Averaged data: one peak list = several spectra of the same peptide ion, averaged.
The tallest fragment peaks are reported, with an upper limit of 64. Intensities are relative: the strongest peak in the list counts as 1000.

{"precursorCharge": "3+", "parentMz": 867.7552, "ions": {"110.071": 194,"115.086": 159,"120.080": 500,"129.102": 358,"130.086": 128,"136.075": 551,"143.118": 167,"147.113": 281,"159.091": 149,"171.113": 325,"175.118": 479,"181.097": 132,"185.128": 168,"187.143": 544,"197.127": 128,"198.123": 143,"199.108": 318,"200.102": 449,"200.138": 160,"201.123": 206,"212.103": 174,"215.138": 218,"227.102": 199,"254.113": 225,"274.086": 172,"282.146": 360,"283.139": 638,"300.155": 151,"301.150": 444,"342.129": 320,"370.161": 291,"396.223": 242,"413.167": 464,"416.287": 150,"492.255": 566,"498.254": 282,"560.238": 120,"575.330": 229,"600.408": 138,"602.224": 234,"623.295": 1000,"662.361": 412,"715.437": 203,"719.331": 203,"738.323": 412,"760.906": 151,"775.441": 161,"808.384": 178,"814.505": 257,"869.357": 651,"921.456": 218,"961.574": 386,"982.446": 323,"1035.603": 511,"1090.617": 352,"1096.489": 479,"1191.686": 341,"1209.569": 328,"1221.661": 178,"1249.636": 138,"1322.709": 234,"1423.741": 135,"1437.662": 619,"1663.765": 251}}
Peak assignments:
136.075 immonium Y
175.118 y1+
185.128 internal AL
187.143 internal TL-CO
197.127 internal TL-H2O
199.108 internal PE-CO
200.102 b2+
215.138 internal TL
227.102 internal PE
283.139 b3-H2O+
300.155 internal DAL
301.150 b3+
342.129 internal PED
396.223 b4-H2O+
413.167 internal PEDA
492.255 y4+
623.295 y5+
719.331 y12++
738.323 y6+
808.384 b8-H2O+
869.357 y7+
921.456 b9-H2O+
982.446 y8+
1096.489 y9+
1209.569 y10+
1437.662 y12+
Sequences that fit:
- AQTLPEDALPQPMLNLMDMPGYR [very strong]
Molecular formula: C113H181N29O35S3 | Monoisotopic mass: 2600.2437 Da | Bonds covered: 11 of 22 | Organism: Escherichia coli

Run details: Organism: Escherichia coli. Peptides were fragmented with HCD.